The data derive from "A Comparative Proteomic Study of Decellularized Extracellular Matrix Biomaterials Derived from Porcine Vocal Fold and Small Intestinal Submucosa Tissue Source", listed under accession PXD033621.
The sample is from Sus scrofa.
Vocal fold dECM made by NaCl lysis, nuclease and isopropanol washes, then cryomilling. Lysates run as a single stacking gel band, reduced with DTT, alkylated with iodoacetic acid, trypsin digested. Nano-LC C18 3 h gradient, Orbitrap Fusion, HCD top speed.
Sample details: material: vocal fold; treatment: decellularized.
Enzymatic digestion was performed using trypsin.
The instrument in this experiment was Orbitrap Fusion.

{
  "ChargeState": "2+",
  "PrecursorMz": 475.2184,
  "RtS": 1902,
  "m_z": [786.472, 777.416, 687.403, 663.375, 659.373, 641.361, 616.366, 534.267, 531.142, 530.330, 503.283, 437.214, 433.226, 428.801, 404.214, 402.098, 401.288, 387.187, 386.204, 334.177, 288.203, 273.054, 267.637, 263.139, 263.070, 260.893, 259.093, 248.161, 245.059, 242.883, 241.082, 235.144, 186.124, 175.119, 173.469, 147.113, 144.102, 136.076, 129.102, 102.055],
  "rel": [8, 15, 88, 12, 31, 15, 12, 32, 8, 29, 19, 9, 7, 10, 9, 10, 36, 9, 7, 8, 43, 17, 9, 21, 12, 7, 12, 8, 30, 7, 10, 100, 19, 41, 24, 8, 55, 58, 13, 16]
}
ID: EC[Carboxymethyl]EEIIR, firm
Elemental formula: C38H64N10O16S | Calculated monoisotopic mass: 948.4222 Da | Intensity explained: 29% | Bonds covered: 5 of 6
Assignments:
  288.203 y2
  175.119 y1
  401.288 y3
  659.373 y5
  530.330 y4
  273.054 b2-H2O
  102.055 a1
  641.361 y5-H2O
  263.070 a2
  402.098 b3-H2O
  531.142 b4-H2O
Probably co-isolated: YVALVQEK, 2+, precursor 475.27. Ions: y1 147.113, b2 263.139, b3 334.177, y3 404.214, y4 503.283, y5 616.366, y6 687.403, y7 786.472